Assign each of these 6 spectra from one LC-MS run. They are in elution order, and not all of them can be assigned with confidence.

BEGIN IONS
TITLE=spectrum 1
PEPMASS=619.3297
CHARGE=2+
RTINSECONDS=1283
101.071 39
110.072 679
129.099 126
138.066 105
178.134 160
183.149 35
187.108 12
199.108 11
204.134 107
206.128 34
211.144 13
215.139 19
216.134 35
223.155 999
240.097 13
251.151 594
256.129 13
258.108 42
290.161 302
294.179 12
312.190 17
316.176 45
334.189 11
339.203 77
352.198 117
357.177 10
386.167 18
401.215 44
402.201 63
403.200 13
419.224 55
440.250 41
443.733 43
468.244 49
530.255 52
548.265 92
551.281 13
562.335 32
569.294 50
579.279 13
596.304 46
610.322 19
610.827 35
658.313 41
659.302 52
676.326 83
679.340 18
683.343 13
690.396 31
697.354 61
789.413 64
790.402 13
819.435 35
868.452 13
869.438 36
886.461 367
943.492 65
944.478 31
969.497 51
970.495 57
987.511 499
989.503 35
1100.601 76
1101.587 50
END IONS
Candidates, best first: none found

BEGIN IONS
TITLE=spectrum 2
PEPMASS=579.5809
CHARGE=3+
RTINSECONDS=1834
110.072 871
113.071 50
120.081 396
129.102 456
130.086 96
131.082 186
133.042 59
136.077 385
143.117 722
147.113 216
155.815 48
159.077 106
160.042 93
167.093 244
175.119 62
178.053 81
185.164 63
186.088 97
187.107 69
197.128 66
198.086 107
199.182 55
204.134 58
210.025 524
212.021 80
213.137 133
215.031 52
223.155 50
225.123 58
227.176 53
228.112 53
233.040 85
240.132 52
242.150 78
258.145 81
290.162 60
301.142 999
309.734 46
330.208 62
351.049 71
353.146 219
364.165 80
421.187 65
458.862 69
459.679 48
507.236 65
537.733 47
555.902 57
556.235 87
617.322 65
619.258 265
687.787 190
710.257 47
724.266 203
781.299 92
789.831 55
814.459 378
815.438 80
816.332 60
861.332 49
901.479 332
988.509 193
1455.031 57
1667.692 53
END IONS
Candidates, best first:
1. ASGFHYGVHAC(cam)E(cam)GC(cam)K 0.40
2. ASGFHYGVH(cam)AC(cam)EGC(cam)K 0.30
Peaks accounted for, assuming the first:
110.07,imm(H)
129.10,y1-H2O+
120.08,imm(F)
136.08,imm(Y)
619.26,y10++
147.11,y1+
687.79,y11++
131.08,a2+
198.09,b3-H2O+
159.08,b2+
130.09,y1-NH3+
781.30,y6+
556.24,y14+++ M+1
364.17,y3+
133.04,imm(C(cam))
555.90,y14+++
789.83,y13++
459.68,y7++
537.73,y9++
710.26,y5+

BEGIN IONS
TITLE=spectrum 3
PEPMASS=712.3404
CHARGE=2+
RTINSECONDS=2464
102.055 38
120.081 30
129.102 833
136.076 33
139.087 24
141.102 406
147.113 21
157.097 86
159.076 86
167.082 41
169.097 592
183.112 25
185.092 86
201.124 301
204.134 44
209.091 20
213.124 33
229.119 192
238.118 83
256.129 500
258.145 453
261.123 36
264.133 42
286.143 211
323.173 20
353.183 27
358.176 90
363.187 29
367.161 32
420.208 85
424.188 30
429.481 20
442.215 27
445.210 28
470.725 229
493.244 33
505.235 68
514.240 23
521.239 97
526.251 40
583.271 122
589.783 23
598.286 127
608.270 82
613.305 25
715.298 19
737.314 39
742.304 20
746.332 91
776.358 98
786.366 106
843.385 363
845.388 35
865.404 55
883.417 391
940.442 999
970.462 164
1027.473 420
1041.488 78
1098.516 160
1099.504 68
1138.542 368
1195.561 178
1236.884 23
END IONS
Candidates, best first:
1. VEPASPPYYSE(cam)K 0.65
Peaks accounted for:
940.44,y7+
129.10,y1-H2O+
256.13,PAS internal
1027.47,y8+
843.39,y6+
201.12,a2+
470.73,y7++
229.12,b2+
1195.56,y10+
1098.52,y9+
598.29,y10++
583.27,y4+
521.24,PPYY internal
746.33,y5+
358.18,PPY internal
420.21,y3+
238.12,PAS-H2O internal
608.27,PPYYS internal
505.24,y8-H2O++
102.06,imm(E)
136.08,imm(Y)
424.19,PYY internal
445.21,SPPY internal
353.18,PASP internal
514.24,y8++
147.11,y1+

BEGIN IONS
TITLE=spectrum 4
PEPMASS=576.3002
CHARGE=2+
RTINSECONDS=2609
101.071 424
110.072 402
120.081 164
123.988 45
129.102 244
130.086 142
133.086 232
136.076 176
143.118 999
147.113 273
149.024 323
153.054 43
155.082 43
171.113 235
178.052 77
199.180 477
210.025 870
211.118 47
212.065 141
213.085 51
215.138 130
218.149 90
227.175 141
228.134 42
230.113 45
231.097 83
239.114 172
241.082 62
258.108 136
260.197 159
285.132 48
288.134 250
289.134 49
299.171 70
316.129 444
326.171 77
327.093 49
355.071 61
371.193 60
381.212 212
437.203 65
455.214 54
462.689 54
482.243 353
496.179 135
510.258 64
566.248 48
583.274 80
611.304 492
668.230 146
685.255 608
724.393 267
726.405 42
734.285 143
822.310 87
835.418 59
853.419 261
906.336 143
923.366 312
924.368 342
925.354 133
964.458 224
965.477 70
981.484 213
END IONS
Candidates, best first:
1. AVQEITEYAK 0.99
Modifications: none
Precursor error: -1.0 ppm
Matched intensity: 40%
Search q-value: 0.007
Source protein: Peroxisome proliferator-activated receptor gamma (PPARG, P37231)
Specificity: one end was not made by the enzyme
Peaks accounted for:
143.12,a2+
611.30,y5+
101.07,imm(Q)
482.24,y8-H2O++
147.11,y1+
724.39,y6+
853.42,y7+
129.10,y1-H2O+
171.11,b2+
964.46,y8-NH3+
981.48,y8+
381.21,y3+
136.08,imm(Y)
130.09,y1-NH3+
218.15,y2+
299.17,b3+
510.26,y4+
371.19,QEI internal
835.42,y7-H2O+

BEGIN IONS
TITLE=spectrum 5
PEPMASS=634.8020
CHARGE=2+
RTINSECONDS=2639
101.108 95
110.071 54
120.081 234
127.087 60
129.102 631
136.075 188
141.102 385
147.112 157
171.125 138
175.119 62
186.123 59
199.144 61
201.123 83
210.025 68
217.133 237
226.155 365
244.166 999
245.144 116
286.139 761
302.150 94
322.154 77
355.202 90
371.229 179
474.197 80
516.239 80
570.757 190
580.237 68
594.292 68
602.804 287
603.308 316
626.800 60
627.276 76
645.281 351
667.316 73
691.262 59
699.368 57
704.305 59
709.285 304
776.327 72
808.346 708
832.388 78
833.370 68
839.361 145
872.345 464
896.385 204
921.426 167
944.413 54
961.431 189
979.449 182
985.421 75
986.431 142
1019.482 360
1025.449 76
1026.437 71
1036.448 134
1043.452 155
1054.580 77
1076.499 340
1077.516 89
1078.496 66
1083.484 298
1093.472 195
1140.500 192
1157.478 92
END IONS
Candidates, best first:
1. KPFGD(cam)FM(ox)EPK 0.65
2. K(cam)PFGDFM(ox)EPK 0.05
Peaks accounted for, assuming the first:
244.17,y2+
129.10,y1-H2O+
226.16,b2+
1076.50,y9-CH4SO+
603.31,precursor-CH4SO++ M+1
602.80,precursor-CH4SO++
120.08,imm(F)
896.39,b7+
1140.50,y9+
570.76,y9++
979.45,y8-CH4SO+
147.11,y1+
1043.45,y8+
839.36,y6+
101.11,a1+
302.15,PFG internal
355.20,y3-H2O+
474.20,PFGD(cam) internal
832.39,y7-CH4SO+
1025.45,b8+
667.32,y5+
1026.44,y8-NH3+

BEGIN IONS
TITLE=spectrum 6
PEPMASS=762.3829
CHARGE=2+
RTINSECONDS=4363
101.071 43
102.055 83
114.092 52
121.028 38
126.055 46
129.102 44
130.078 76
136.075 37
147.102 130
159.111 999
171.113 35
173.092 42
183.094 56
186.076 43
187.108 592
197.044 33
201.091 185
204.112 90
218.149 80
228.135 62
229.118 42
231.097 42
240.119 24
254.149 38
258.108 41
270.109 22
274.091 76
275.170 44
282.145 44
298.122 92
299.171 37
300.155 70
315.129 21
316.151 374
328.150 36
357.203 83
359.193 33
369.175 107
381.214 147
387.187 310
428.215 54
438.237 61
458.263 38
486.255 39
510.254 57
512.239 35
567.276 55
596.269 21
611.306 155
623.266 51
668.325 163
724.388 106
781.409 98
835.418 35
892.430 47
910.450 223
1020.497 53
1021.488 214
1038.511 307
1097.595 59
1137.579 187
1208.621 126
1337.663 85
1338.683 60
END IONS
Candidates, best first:
1. SVEAVQEITE(cam)YAK 0.45
2. SVEAVQE(cam)ITEYAK 0.30
Peaks accounted for, assuming the first:
159.11,a2+
187.11,b2+
316.15,b3+
387.19,b4+
1038.51,y8+
910.45,y7+
1021.49,y8-NH3+
1137.58,y9+
668.33,y5+
381.21,y3+
1208.62,y10+
369.18,b4-H2O+
781.41,y6+
1337.66,y11+
102.06,imm(E)
218.15,y2+
300.16,VEA internal
228.14,VQ internal
567.28,y4+
428.22,EAVQ internal
1020.50,y8-H2O+
129.10,y1-H2O+
282.15,VEA-H2O internal
101.07,imm(Q)
229.12,VE internal
258.11,QE internal
486.26,b5+
458.26,a5+
136.08,imm(Y)
299.17,AVQ internal
171.11,AV internal
359.19,a4+

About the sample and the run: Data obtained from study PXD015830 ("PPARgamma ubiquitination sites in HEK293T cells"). The sample was taken from Homo sapiens. Sample conditions: strain: HEK293T. Proteins were digested with trypsin. The mass spectrometer used for acquisition was Q Exactive.